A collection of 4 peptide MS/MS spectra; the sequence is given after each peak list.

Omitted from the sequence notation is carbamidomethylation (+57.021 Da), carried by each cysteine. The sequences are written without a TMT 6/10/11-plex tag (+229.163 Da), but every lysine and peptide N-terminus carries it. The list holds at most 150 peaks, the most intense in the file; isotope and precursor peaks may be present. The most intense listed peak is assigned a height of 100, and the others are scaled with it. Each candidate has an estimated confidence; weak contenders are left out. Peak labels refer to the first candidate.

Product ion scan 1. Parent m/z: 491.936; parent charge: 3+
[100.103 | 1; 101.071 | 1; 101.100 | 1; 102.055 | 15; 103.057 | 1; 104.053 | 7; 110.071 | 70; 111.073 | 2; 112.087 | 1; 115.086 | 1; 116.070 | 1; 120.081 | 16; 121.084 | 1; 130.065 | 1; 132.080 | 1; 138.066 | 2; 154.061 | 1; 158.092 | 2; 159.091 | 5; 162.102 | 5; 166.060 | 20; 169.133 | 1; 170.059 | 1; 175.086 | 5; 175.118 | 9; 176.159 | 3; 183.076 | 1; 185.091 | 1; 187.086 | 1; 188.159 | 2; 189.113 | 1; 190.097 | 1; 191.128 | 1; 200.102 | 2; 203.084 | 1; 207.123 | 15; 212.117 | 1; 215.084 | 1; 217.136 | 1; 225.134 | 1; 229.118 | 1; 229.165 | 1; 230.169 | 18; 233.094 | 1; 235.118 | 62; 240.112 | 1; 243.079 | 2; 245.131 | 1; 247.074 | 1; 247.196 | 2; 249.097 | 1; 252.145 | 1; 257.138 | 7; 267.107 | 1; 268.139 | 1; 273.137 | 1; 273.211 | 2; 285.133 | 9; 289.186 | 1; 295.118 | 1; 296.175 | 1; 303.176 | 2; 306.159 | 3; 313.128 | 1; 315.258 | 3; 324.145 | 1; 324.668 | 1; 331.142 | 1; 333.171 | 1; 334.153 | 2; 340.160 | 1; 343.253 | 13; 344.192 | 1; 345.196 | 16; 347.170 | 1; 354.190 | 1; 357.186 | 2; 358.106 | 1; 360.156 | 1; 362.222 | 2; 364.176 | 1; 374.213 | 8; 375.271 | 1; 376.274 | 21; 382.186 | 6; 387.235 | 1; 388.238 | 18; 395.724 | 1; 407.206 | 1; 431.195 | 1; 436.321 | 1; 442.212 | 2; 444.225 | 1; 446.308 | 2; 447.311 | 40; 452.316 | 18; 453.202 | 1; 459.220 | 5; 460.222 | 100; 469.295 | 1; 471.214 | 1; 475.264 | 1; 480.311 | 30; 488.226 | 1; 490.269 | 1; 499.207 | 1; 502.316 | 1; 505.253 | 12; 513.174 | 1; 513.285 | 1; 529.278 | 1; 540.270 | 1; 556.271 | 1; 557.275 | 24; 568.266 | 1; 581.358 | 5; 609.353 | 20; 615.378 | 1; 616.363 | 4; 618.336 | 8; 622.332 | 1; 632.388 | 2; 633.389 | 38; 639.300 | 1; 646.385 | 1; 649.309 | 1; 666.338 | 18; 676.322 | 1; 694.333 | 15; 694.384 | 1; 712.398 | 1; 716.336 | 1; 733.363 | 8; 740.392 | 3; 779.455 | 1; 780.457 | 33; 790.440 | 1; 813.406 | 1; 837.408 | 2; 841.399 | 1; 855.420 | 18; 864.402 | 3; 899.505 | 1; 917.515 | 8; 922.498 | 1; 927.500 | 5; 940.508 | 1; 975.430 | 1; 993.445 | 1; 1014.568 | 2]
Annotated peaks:
y1: 376.274
y2: 447.311
y3: 633.389
y4: 780.457
y5: 917.515
y6: 1014.568
b1: 345.196
b2: 460.222
b3: 557.275
b4: 694.333
b5: 841.399
y3-H2O: 615.378
y3-NH3: 616.363
b2-H2O: 442.212
b4-H2O: 676.322
a3: 529.278
a4: 666.338
a5: 813.406
internal-PH-CO: 207.123
internal-PH: 235.118
internal-HF-CO: 257.138
internal-HF: 285.133
internal-FW-CO: 306.159
internal-FW: 334.153
internal-PHF: 382.186
internal-HFW: 471.214
internal-PHFW: 568.266
internal-PHFWA: 639.300
imm(H): 110.071
imm(F): 120.081
imm(W): 159.091
whole tag: 230.169
imm(H) 13C: 111.073
imm(F) 13C: 121.084
Match: DDPHFWAK, very high

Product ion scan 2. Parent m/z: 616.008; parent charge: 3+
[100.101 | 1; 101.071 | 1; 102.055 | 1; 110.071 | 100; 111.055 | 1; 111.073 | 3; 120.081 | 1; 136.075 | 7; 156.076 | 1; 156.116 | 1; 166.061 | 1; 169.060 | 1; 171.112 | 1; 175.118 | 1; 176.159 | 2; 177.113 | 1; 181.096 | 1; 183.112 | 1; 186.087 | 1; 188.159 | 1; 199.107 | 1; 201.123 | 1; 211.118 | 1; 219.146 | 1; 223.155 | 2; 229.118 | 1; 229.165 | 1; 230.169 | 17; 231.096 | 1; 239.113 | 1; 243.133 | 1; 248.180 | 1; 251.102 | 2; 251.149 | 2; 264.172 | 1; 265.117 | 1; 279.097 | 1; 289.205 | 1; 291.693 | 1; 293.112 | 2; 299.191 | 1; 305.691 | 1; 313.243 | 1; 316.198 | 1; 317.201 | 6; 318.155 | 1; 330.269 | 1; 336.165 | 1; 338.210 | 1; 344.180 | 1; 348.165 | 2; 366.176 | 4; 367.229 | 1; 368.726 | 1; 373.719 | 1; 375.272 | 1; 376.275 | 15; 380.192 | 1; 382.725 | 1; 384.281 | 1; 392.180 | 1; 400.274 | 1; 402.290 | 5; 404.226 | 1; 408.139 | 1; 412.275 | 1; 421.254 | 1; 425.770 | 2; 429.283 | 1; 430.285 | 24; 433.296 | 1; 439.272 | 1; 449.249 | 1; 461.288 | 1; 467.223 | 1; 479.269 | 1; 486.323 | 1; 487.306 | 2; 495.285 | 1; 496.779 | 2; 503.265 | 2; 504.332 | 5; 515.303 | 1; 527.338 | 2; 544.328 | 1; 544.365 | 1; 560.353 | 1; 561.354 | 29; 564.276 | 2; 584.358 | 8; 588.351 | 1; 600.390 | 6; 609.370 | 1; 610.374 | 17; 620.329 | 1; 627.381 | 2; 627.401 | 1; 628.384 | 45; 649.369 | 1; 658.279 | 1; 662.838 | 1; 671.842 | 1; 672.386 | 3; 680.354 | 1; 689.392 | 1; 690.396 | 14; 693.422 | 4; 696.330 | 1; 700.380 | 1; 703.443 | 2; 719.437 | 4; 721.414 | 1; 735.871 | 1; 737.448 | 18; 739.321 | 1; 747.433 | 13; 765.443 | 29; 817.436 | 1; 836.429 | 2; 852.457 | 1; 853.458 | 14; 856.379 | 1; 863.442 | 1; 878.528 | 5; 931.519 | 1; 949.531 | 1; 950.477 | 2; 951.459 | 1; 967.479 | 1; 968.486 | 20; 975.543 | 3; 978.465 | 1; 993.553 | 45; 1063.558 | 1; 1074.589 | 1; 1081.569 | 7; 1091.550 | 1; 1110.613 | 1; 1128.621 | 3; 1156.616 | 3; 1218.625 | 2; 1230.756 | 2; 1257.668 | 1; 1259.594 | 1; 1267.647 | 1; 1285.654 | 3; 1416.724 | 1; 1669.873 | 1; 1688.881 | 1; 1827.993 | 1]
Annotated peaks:
y1: 376.275
y2: 504.332
y3: 561.354
y4: 690.396
y5: 853.458
y6: 968.486
y7: 1081.569
y8: 1218.625
y10: 1416.724
b1: 317.201
b2: 430.285
b3: 527.338
b4: 628.384
b5: 765.443
b6: 878.528
b7: 993.553
b8: 1156.616
b9: 1285.654
b10 2+: 671.842
b11 2+: 735.871
y2-H2O: 486.323
y2-NH3: 487.306
y3-NH3: 544.328
y4-H2O: 672.386
y5-NH3: 836.429
y6-H2O: 950.477
y6-NH3: 951.459
y7-H2O: 1063.558
b2-H2O: 412.275
b4-H2O: 610.374
b5-H2O: 747.433
b7-H2O: 975.543
b9-H2O: 1267.647
b10-H2O 2+: 662.838
a1: 289.205
a2: 402.290
a4: 600.390
a5: 737.448
a8: 1128.621
a9: 1257.668
internal-PT-CO: 171.112
internal-PT-H2O: 181.096
internal-GQ: 186.087
internal-PT: 199.107
internal-LD-CO: 201.123
internal-TH-CO: 211.118
internal-HL-CO: 223.155
internal-LD: 229.118
internal-TH: 239.113
internal-DY-CO: 251.102
internal-HL: 251.149
internal-YE-CO: 265.117
internal-DY: 279.097
internal-YE: 293.112
internal-PTH-H2O: 318.155
internal-PTH: 336.165
internal-HLD: 366.176
internal-LDY: 392.180
internal-DYE: 408.139
internal-IPTH: 449.249
internal-THLD: 467.223
internal-PTHLD: 564.276
imm(Q): 101.071
imm(E): 102.055
imm(H): 110.071
imm(Y): 136.075
whole tag: 230.169
imm(H) 13C: 111.073
Match: SIPTHLDYEGQK, very high

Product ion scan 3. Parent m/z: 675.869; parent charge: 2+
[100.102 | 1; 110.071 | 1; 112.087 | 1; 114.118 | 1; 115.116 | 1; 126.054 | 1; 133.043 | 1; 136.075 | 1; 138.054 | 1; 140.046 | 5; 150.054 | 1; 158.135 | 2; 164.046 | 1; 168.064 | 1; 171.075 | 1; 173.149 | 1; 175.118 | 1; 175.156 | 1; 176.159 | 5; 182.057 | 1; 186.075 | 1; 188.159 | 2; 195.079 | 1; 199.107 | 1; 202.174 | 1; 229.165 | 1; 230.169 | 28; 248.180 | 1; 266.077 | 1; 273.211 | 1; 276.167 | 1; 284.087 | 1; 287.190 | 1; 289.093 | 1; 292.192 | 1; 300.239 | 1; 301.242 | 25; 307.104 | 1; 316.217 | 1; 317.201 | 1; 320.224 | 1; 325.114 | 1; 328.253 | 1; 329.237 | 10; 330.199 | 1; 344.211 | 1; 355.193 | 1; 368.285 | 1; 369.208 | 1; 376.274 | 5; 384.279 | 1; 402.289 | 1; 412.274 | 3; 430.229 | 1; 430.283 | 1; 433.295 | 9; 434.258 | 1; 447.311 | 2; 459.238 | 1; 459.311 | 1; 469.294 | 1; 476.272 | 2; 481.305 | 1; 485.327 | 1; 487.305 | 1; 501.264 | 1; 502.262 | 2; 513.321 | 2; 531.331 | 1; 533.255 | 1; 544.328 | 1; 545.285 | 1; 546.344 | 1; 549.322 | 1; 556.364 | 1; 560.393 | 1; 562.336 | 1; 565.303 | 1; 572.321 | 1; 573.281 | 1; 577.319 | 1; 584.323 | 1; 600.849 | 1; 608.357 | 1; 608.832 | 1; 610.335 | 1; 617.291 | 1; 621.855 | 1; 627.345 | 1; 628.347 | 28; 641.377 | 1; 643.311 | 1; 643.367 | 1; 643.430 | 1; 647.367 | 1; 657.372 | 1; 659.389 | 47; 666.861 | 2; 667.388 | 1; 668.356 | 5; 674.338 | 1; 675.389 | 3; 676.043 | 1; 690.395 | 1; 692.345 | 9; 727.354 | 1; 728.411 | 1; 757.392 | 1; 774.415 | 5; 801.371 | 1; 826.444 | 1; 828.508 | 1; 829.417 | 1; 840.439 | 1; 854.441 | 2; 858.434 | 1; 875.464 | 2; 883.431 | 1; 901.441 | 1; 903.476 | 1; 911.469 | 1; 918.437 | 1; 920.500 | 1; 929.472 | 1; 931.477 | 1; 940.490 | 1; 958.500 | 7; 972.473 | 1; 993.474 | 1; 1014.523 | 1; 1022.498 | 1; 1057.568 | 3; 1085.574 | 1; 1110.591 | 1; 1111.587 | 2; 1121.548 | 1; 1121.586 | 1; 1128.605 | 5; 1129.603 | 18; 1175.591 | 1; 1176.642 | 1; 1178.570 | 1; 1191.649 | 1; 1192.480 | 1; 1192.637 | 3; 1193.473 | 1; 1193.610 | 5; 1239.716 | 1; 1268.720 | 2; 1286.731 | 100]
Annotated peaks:
y1: 376.274
y2: 433.295
y3: 562.336
y4: 659.389
y4 2+: 330.199
y5: 774.415
y6: 875.464
y7: 1022.498
b1: 329.237
b2: 476.272
b3: 577.319
b4: 692.345
b6: 918.437
y3-H2O: 544.328
y4-H2O: 641.377
y5-NH3: 757.392
y6-NH3: 858.434
y7-CH4SO: 958.500
b2-CH4SO: 412.274
b3-CH4SO: 513.321
b4-CH4SO: 628.347
b6-CH4SO: 854.441
b7-CH4SO: 911.469
a1: 301.242
a3: 549.322
prec-H2O 2+: 666.861
whole tag: 230.169
Match: VM(+15.99)TDPEGK, very high

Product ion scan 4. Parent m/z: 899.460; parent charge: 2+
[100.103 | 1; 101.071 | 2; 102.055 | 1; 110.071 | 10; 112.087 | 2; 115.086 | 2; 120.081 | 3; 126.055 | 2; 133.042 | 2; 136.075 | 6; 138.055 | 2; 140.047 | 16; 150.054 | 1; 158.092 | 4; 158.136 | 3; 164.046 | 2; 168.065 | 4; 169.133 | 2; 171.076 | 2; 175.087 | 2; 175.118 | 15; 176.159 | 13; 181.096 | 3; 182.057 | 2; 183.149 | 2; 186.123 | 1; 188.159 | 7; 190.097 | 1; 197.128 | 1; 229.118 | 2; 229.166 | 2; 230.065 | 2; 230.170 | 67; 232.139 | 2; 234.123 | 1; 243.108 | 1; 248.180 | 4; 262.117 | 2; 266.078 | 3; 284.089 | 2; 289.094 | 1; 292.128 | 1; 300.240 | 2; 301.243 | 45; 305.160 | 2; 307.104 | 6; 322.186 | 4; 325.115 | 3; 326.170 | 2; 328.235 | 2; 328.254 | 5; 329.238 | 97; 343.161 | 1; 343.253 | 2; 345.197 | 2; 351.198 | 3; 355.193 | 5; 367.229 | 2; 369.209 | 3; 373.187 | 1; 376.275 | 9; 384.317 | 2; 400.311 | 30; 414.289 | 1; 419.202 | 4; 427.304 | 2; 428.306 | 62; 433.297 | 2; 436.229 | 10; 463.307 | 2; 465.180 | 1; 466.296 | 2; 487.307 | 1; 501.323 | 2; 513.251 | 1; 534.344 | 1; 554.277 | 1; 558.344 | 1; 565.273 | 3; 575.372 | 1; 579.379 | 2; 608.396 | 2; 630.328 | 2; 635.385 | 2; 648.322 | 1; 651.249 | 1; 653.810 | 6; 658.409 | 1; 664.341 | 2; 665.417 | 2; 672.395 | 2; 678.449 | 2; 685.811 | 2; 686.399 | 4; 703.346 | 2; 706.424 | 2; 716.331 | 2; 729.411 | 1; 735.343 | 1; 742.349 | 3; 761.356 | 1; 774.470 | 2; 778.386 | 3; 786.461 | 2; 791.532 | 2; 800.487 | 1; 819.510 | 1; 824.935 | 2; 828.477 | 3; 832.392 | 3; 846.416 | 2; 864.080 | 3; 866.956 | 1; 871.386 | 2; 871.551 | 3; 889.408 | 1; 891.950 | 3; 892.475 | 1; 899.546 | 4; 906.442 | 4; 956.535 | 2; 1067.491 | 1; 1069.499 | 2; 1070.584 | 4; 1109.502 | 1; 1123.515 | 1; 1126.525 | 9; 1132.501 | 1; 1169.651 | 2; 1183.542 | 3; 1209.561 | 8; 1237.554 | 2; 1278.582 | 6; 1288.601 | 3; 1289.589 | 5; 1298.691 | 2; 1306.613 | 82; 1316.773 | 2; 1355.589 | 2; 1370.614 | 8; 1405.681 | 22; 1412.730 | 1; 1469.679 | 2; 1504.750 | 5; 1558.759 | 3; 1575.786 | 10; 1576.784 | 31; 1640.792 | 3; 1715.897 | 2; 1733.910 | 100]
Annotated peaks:
y1: 175.118
y2: 322.186
y3: 436.229
y4: 565.273
y5: 664.341
y6: 778.386
y7: 906.442
y8: 1069.499
y9: 1126.525
y11: 1370.614
y11 2+: 685.811
y12: 1469.679
y12 2+: 735.343
b1: 329.238
b2: 428.306
b4: 672.395
b5: 729.411
b6: 892.475
y1-NH3: 158.092
y2-NH3: 305.160
y3-NH3: 419.202
y6-NH3: 761.356
y7-NH3: 889.408
y9-NH3: 1109.502
y10-CH4SO: 1209.561
y11-CH4SO: 1306.613
y11-CH4SO 2+: 653.810
y12-CH4SO: 1405.681
y12-CH4SO 2+: 703.346
b4-CH4SO: 608.396
b5-CH4SO: 665.417
b6-CH4SO: 828.477
b7-CH4SO: 956.535
b8-CH4SO: 1070.584
b9-CH4SO: 1169.651
b10-CH4SO: 1298.691
b11-CH4SO: 1412.730
a1: 301.243
a2: 400.311
internal-NVE: 343.161
internal-PM(+15.99)GY: 465.180
imm(Q): 101.071
imm(E): 102.055
imm(R-NH3): 112.087
imm(F): 120.081
imm(Y): 136.075
whole tag: 230.170
Match: VVPM(+15.99)GYQNVENFR, very high

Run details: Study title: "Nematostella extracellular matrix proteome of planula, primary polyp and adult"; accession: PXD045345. Sample from Nematostella vectensis. Enzyme: trypsin. Run on Q Exactive.